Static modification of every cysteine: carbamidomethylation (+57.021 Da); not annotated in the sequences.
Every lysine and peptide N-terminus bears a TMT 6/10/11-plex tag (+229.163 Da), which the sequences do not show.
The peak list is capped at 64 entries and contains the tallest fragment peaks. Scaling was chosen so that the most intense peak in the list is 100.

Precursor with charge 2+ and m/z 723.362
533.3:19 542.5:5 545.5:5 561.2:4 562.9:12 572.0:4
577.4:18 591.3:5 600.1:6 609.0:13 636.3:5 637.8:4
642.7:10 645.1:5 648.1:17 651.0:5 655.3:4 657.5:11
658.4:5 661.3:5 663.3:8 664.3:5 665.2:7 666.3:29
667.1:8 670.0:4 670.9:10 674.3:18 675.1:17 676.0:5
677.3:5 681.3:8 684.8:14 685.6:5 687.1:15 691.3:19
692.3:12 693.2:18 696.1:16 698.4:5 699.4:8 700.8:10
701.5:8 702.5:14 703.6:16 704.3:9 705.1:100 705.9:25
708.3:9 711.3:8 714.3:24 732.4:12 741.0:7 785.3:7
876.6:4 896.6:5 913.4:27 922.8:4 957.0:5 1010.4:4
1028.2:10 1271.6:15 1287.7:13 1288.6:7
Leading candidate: TSDQAHSSVER
ID confidence: very high, 99%
PTMs: only the fixed ones
Elemental formula: C55[13C]4H97N18[15N]O23
Monoisotopic mass: 1444.7109 Da
Matched intensity: 13%
Backbone bonds with an ion: 5 of 10
Peptide ends: one end was not made by the enzyme
Order not fixed by the main ion series: T1-D3, S7-E10
Fragment ions: b3 = 533.3, y5 = 577.4, b4 = 661.3, b5 = 732.4, y8 = 913.4, y9-H2O = 1010.4, b10 = 1271.6

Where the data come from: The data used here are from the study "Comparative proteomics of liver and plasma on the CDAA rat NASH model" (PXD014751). Species: Rattus norvegicus. Recorded for this sample: strain: Han Wistar (RjHan:WI); time: 12 weeks on diet; diet: CDAA and CSAA animals mixed in one TMT plex. The protease used was trypsin. Instrument and fragmentation method: Orbitrap Fusion Lumos, CID. Fragment masses are of low resolution, good to about 0.5 m/z.